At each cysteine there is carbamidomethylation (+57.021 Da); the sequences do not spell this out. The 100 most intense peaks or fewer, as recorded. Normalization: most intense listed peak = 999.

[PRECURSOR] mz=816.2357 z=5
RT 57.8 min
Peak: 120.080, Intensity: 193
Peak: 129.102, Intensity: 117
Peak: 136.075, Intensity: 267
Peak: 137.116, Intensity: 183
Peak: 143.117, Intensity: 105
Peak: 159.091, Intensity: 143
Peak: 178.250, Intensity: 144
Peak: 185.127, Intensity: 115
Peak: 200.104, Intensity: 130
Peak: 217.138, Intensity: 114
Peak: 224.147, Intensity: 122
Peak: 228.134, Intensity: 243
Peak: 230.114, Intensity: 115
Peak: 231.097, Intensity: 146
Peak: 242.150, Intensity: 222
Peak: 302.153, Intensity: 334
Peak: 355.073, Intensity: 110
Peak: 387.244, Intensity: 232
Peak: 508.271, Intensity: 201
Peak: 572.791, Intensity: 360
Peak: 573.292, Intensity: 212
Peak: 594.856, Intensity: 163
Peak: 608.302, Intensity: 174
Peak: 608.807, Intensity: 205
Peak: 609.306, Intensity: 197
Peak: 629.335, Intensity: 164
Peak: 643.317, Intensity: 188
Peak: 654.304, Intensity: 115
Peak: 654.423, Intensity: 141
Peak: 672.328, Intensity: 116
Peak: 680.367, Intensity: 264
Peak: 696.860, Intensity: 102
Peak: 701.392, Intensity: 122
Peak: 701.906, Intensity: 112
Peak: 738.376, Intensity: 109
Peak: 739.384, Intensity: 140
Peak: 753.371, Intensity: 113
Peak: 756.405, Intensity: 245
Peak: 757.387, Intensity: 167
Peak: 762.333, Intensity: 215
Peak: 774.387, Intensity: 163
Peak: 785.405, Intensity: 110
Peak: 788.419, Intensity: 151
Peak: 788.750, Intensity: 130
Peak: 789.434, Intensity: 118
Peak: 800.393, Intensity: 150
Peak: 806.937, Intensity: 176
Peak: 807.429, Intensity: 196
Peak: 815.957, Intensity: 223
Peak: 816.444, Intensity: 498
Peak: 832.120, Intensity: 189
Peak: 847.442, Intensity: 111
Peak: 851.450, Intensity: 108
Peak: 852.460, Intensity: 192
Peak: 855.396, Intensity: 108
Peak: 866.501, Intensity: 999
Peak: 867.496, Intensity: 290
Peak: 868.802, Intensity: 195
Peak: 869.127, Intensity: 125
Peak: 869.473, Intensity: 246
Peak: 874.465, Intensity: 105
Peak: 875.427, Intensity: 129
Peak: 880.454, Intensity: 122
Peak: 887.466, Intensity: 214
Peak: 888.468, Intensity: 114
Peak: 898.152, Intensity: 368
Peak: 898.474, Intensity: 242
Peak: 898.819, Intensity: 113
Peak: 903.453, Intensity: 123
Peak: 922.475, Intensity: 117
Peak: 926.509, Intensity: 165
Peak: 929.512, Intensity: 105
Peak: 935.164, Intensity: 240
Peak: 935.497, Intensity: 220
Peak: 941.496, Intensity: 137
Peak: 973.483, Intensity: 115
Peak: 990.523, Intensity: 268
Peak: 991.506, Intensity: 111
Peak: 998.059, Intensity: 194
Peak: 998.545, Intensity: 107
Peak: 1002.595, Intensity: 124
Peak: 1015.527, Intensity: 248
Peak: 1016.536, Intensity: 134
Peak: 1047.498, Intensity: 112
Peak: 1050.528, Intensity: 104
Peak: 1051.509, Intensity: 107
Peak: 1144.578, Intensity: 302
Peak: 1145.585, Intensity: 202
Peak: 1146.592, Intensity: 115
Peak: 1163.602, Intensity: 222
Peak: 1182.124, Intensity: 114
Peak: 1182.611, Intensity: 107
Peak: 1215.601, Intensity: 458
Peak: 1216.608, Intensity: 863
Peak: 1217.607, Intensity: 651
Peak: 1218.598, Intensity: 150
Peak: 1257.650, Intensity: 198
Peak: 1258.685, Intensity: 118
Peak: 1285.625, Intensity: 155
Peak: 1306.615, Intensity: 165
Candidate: K[Label:13C(6)15N(2)]LHEEEIQELQAQIQEQHVQIDVDVSK[Label:13C(6)15N(2)]PDLTAALR[Label:13C(6)15N(4)]
ID confidence: fairly confident, 90%
Share of listed intensity explained: 30%; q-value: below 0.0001; Species: Homo sapiens; Residues whose order the peaks leave open: K1-E6, Q13-Q17, V19-D22, V23-D24, V25-S26, P28-D29, L30-L34
Peaks accounted for:
m/z 185.13: y1
m/z 508.27: b8++
m/z 572.79: b9++
m/z 573.29: b9++ isotope
m/z 594.86: y11++
m/z 629.34: b10++
m/z 654.42: y6
m/z 701.91: y13++
m/z 774.39: b6
m/z 866.50: y8
m/z 869.47: b7-H2O
m/z 874.47: y23+++
m/z 887.47: b7
m/z 888.47: b7 isotope
m/z 898.15: y24+++
m/z 929.51: y17++
m/z 998.06: y18++
m/z 1002.60: y9
m/z 1015.53: b8
m/z 1016.54: b8 isotope
m/z 1144.58: b9
m/z 1145.59: b9 isotope
m/z 1146.59: b9 2nd isotope
m/z 1182.12: y21-NH3++
m/z 1215.60: b20-NH3++
m/z 1257.65: b10

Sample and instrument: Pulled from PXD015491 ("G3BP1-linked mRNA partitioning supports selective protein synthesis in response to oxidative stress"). The specimen is from Homo sapiens. Conditions of this sample: strain: PC-3; material: cells; extract: streptavidin pull-down of APEX-biotinylated proteins; silac mix: light empty-vector APEX control and heavy APEX-G3BP1. Cleaved with trypsin. Which instrument and fragmentation? Orbitrap Fusion Lumos and HCD.